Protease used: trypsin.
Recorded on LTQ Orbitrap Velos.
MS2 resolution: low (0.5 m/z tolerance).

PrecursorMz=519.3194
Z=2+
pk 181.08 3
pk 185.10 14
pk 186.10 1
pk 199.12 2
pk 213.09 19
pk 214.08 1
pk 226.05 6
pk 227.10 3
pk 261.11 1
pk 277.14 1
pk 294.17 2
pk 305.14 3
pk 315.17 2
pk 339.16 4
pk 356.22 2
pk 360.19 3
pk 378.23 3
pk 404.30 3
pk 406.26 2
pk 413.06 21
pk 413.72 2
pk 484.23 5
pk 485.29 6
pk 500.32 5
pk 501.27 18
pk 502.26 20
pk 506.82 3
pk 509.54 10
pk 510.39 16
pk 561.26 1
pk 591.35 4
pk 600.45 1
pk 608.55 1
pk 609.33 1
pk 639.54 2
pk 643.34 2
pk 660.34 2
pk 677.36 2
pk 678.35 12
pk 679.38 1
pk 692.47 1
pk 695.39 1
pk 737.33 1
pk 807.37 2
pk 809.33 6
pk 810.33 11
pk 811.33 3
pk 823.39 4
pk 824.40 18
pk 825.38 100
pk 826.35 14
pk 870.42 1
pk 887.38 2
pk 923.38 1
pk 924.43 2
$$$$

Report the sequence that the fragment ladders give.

At charge 2+, a precursor m/z of 519.3194 gives a neutral mass of 1036.624 Da.

y ladder, read from the C-terminal end, beginning with water plus a proton (19.018):
y? 378.23: +359.21 = unidentified residues
y? 591.35: +213.12 = a gap consistent with G + R, or N + V
y? 678.35: +87.00 = S
y? 825.38: +147.03 = F
y? 924.43: +99.05 = V
Gap from the last y ion to MH+: 113.20 = L/I

b series (read from the N-terminus; start 1.007, a proton):
b2 213.09: +212.08 = a gap consistent with D + P, or L/I + V
b? 561.26: +348.17 = unidentified residues
b? 887.38: +326.12 = tentatively Y + Y
From: last b ion; to: whole peptide (MH+ - H2O); difference: 132.24 = unidentified residues

Across the two ladders, b 561.26 to the complement of y 591.35: 113.97 = N
Across the two ladders, b 561.26 to the complement of y 378.23: 99.15 = V
Across the two ladders, b 887.38 to the complement of y 378.23: 226.97 = a gap consistent with A + R, or K/Q + V, or L/I + N

Together the steps give LVFSNV<gap 226.97><gap 132.24>, with each open stretch written as its mass. Any L could be I.

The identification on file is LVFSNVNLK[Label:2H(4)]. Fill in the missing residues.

NL weighs 227.127, for the gap of 226.97.
K[Label:2H(4)] weighs 132.120, for the gap of 132.24.
The peptide's calculated mass is 1036.622 Da.

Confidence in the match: 99%
Peak assignments: 185.10 a2; 213.09 b2; 378.23 y3; 413.06 y7 2+; 510.39 p-H2O 2+; 561.26 b5; 591.35 y5; 678.35 y6; 679.38 y6 13C; 825.38 y7; 826.35 y7 13C; 887.38 b8; 924.43 y8